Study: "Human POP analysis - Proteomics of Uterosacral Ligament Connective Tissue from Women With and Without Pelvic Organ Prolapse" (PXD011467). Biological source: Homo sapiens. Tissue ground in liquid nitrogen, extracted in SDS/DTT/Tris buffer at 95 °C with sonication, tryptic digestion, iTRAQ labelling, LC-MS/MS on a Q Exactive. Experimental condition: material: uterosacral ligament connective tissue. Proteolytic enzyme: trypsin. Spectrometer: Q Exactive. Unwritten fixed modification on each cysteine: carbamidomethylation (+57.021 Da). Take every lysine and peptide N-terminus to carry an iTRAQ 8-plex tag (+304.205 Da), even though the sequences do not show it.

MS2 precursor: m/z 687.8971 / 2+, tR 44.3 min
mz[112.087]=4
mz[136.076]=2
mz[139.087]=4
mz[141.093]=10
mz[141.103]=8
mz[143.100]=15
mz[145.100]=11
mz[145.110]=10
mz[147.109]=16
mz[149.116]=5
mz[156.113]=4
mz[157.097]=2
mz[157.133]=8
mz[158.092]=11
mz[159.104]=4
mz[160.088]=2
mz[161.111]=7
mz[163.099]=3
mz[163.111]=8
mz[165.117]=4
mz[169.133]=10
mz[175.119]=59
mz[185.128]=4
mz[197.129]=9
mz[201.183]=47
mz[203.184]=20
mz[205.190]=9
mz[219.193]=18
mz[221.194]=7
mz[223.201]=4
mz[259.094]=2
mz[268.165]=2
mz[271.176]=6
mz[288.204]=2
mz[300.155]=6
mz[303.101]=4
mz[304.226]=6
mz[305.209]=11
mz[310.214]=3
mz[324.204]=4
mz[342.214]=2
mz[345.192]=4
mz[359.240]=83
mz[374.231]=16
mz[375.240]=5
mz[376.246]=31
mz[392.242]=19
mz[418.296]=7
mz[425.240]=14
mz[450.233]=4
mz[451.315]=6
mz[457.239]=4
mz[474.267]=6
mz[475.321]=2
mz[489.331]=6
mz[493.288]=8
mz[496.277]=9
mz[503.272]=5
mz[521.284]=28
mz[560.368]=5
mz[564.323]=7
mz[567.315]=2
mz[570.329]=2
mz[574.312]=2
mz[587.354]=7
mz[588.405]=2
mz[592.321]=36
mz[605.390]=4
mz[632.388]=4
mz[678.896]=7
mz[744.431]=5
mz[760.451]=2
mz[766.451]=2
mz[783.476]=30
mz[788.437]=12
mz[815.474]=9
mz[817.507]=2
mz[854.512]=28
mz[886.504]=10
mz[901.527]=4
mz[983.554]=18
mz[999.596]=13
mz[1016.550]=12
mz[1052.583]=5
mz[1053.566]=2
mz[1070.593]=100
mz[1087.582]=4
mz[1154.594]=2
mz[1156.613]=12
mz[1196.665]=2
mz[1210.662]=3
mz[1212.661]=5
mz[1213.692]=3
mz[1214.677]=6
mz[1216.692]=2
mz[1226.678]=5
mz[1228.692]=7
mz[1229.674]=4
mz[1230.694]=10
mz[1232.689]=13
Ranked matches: {"SEVPAIDLAR": 0.80, "SEVPAIDALR": 0.20}
Two adjacent residues could be the other way round.
Measured neutral mass: 1373.780 Da
Annotated peaks, taking the likeliest candidate: [(112.087, "imm(R-NH3)"), (158.092, "y1-NH3"), (175.119, "y1"), (268.165, "VPA internal"), (300.155, "AID internal"), (342.214, "y3-NH3"), (359.240, "y3"), (392.242, "b1"), (457.239, "y4-NH3"), (474.267, "y4"), (493.288, "a2"), (503.272, "b2-H2O"), (521.284, "b2"), (570.329, "y5-NH3"), (587.354, "y5"), (678.896, "precursor-H2O++"), (760.451, "a5"), (788.437, "b5"), (854.512, "y8"), (901.527, "b6"), (983.554, "y9"), (1016.550, "b7")]